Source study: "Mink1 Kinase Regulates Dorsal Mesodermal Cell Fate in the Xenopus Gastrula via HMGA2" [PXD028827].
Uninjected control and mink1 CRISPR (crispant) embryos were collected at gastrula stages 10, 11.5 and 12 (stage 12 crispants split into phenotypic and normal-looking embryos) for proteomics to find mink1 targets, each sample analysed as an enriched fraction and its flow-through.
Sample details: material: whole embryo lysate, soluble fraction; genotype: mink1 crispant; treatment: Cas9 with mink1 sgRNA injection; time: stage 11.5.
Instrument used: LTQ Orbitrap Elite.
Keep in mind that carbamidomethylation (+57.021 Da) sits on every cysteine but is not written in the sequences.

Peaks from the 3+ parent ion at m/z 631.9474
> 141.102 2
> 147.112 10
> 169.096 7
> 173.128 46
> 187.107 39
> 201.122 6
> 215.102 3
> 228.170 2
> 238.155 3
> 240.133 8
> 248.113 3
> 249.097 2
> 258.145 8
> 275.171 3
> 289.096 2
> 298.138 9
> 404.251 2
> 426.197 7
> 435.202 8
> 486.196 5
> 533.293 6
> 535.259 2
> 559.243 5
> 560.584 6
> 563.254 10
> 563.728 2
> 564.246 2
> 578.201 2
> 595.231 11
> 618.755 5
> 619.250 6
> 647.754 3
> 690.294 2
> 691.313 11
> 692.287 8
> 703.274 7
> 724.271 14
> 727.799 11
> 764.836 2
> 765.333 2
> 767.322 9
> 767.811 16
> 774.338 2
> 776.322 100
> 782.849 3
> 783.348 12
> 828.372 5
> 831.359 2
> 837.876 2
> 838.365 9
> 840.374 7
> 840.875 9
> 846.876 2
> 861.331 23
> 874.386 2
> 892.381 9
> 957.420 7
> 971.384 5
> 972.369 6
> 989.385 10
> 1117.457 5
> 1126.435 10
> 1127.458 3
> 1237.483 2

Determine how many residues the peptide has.
It has 15 residues.

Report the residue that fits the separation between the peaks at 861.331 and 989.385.
The gap comes to 128.054. The residue that fits is glutamine (Q), residue mass 128.059.

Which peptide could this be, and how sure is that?
1) DVKPAEQHQHECCQK | 0.99

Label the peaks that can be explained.
776.32 = y12++, 187.11 = a2+, 861.33 = y6+, 767.81 = y12-NH3++, 724.27 = y5+, 595.23 = y4+, 691.31 = internal PAEQHQ, 727.80 = y11++, 1126.44 = y8+, 563.25 = internal PAEQH, 147.11 = y1+, 989.39 = y7+, 840.88 = y13++ M+1, 767.32 = y12-H2O++, 298.14 = internal PAE, 435.20 = y3+, 258.15 = y2-NH3+, 692.29 = y10++, 426.20 = internal PAEQ, 169.10 = internal PA, 840.37 = y13++, 619.25 = y9-NH3++, 560.58 = y13+++, 972.37 = y7-NH3+, 971.38 = y7-H2O+, 618.76 = y9-H2O++, 486.20 = y7-H2O++, 275.17 = y2+, 215.10 = b2+, 228.17 = internal VK, 563.73 = y8++, 1237.48 = y9-NH3+, 831.36 = y13-H2O++, 578.20 = y4-NH3+, 141.10 = internal PA-CO, 289.10 = internal CQ